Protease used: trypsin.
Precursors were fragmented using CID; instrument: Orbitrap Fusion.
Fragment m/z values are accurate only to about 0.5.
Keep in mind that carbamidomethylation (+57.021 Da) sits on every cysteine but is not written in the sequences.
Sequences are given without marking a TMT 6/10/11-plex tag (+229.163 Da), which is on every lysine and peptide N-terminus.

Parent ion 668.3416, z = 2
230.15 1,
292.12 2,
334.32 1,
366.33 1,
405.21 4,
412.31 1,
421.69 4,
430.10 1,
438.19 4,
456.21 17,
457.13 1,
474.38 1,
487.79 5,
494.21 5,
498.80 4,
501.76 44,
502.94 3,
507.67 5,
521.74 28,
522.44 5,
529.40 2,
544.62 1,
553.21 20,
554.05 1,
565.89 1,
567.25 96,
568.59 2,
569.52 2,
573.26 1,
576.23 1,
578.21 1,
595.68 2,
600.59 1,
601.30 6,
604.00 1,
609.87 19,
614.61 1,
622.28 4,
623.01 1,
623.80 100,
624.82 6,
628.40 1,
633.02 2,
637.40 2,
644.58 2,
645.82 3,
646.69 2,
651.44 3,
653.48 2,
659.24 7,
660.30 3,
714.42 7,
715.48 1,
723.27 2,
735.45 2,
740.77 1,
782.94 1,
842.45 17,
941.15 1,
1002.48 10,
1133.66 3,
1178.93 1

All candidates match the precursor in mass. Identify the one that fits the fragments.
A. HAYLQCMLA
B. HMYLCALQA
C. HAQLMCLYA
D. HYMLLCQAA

Candidate A: HAYLQCMLA.

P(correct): 99%
Labelled peaks: 421.69 is b5++; 438.19 is b2; 494.21 is y4; 501.76 is b6++; 567.25 is b7++; 601.30 is b3; 622.28 is y5; 623.80 is b8++; 659.24 is precursor-H2O++; 714.42 is b4; 715.48 is b4 M+1; 735.45 is y6; 842.45 is b5; 1002.48 is b6; 1133.66 is b7